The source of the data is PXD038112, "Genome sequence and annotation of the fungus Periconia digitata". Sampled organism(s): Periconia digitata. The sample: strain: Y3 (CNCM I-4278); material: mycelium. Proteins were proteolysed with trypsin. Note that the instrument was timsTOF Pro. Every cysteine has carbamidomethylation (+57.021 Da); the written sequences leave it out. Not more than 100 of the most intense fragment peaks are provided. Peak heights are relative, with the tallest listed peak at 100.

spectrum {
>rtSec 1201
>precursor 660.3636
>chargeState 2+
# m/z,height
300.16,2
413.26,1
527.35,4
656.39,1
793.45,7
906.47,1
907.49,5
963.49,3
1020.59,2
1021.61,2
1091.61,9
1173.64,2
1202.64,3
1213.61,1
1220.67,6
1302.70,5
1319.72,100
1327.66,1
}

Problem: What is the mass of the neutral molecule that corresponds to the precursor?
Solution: Neutral mass = 2 × (m/z − 1.00728) = 1318.713 Da.

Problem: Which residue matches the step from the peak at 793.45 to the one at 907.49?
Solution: Difference 114.04, in line with asparagine (N) (residue mass 114.04).

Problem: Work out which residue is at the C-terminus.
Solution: Lysine, K.

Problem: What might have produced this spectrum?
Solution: VEALNHEIGPLK (confident)

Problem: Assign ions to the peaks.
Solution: 1319.72 is prec; 1091.61 is y10; 793.45 is y7; 1220.67 is y11; 907.49 is y8; 527.35 is y5; 963.49 is b9; 1202.64 is y11-H2O; 1020.59 is y9; 300.16 is b3; 1173.64 is b11; 906.47 is b8; 656.39 is y6

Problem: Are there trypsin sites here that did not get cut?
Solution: The peptide contains none.

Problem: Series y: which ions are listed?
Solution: y5, y6, y7, y8, y9, y10 and y11.